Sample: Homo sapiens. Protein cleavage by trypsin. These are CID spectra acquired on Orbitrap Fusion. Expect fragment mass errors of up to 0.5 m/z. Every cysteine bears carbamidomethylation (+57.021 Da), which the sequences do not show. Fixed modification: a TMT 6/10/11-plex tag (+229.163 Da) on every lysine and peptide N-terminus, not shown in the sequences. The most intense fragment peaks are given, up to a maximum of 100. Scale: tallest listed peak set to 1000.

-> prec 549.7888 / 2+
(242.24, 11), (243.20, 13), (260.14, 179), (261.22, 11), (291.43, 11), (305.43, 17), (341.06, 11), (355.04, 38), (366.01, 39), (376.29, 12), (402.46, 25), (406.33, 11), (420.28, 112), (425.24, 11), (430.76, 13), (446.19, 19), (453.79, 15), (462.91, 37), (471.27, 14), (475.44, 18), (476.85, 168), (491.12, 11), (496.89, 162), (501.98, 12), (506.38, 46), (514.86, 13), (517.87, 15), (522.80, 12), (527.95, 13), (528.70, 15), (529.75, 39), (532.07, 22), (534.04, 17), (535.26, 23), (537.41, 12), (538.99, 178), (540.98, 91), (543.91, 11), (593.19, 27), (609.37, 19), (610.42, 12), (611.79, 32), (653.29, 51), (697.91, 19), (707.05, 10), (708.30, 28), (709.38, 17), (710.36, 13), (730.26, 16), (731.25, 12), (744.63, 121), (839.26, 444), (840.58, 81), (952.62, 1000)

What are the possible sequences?
1. LYM[Oxidation]GEIQ (0.99)

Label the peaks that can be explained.
- b6, 952.62
- b5, 839.26
- y2, 260.14
- parent-18^2+, 540.98
- b3, 653.29
- b2, 506.38
- y5, 593.19